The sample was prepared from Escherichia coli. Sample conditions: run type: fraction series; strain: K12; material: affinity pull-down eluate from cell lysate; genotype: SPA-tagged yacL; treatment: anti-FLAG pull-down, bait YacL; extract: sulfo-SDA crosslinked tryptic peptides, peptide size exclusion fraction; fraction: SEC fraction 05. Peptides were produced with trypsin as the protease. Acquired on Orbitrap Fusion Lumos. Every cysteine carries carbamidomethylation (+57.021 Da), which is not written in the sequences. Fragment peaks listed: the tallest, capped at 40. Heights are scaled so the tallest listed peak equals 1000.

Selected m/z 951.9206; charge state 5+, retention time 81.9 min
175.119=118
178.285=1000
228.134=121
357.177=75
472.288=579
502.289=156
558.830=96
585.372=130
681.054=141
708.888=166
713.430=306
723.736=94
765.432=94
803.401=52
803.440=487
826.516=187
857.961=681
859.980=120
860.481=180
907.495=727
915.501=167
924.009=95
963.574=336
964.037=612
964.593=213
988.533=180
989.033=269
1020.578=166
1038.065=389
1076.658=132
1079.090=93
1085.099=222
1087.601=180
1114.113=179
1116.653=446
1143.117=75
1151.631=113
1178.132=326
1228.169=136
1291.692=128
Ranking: unassigned